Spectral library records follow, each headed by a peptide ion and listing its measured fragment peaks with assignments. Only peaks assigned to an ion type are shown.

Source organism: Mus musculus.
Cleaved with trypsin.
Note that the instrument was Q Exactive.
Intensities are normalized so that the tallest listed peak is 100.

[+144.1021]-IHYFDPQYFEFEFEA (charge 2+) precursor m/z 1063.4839
1209.588: 5 (b8 iso1)
1208.587: 4 (b8)
1180.584: 5 (a8)
1045.521: 27 (b7)
1017.526: 7 (a7)
917.459: 5 (b6)
820.411: 100 (b5)
705.384: 12 (b4)
677.390: 6 (a4)
665.292: 3 (int. PQYFE)
604.796: 12 (b8^2)
563.224: 23 (int. HYFD)
558.315: 21 (b3)
536.250: 4 (int. PQYF)
530.319: 9 (a3)
523.265: 39 (b7^2)
440.181: 4 (int. YFE)
424.186: 7 (int. FEF)
395.252: 21 (b2)
389.181: 10 (int. PQY)
341.145: 3 (int. DPQ)
311.139: 8 (int. YF)
301.129: 10 (int. HY)
283.144: 15 (int. YF-CO)
277.118: 49 (int. FE)
273.135: 6 (int. HY-CO)
259.107: 11 (int. FE-H2O)
258.192: 7 (b1)
249.123: 40 (int. FE-CO)
226.118: 26 (int. PQ)
201.087: 16 (y2-H2O)
198.124: 5 (int. PQ-CO)
145.109: 12 (whole tag)
136.076: 40 (imm. Y)
120.081: 72 (imm. F)
110.071: 12 (imm. H)
102.055: 7 (imm. E)
101.071: 4 (imm. Q)
Chance of being right: 0.99